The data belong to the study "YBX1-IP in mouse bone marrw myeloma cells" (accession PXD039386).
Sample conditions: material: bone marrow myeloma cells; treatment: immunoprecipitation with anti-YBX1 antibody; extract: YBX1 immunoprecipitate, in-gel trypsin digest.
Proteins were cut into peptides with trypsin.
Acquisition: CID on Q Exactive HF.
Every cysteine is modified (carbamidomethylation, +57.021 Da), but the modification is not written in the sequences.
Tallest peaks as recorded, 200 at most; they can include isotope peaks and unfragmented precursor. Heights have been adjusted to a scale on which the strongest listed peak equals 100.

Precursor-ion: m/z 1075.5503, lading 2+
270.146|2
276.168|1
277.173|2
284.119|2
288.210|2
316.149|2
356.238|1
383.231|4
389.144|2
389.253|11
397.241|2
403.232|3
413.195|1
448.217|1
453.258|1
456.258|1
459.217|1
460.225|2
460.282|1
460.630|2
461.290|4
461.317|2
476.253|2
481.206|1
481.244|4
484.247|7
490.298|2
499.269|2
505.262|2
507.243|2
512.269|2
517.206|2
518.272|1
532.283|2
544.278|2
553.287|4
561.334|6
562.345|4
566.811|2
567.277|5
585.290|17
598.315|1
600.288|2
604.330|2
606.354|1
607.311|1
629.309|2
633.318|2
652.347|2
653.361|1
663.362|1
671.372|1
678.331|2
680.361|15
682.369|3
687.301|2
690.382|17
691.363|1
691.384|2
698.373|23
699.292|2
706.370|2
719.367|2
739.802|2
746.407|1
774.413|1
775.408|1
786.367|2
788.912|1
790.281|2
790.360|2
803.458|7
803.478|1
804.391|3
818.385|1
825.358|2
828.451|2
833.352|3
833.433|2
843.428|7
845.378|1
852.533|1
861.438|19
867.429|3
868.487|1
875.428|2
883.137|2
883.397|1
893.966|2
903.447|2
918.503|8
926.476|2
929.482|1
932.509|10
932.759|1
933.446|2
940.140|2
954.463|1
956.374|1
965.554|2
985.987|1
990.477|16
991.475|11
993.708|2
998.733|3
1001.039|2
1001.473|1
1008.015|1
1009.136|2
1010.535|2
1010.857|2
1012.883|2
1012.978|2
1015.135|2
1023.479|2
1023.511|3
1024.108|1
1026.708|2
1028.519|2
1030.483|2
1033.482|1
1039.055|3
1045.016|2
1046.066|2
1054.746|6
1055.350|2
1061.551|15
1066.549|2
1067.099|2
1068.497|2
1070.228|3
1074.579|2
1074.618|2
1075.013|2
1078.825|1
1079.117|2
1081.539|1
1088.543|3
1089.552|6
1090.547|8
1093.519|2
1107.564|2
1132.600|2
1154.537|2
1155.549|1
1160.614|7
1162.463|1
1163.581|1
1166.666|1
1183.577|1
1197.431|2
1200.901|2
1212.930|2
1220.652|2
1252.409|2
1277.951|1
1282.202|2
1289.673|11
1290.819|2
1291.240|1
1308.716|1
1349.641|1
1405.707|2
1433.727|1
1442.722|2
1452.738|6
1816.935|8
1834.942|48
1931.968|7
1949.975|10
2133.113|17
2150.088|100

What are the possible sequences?
SLDPATLYEVEELETATIR
Certainty: 99%

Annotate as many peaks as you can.
* 270.146 = internal PAT
* 288.210 = y2
* 316.149 = b3
* 383.231 = internal PATL
* 389.253 = y3
* 460.282 = y4
* 484.247 = b5
* 507.243 = internal TLYE
* 561.334 = y5
* 567.277 = b6-H2O
* 585.290 = b6
* 680.361 = b7-H2O
* 690.382 = y6
* 691.384 = y6 13C
* 698.373 = b7
* 774.413 = y13-H2O^2+
* 803.458 = y7
* 843.428 = b8-H2O
* 861.438 = b8
* 932.509 = y8
* 990.477 = b9
* 991.475 = b9 13C
* 1023.511 = y18-NH3^2+
* 1061.551 = y9
* 1066.549 = p-H2O^2+
* 1089.552 = b10
* 1160.614 = y10
* 1289.673 = y11
* 1442.722 = b13-H2O
* 1452.738 = y12
* 1816.935 = y16-H2O
* 1834.942 = y16
* 1931.968 = y17-H2O
* 1949.975 = y17
* 2150.088 = p

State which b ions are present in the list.
b3, b5, b6, b7, b8, b9 and b10.

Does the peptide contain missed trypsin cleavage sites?
Zero missed sites.

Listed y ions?
y2, y3, y4, y5, y6, y7, y8, y9, y10, y11, y12, y16 and y17.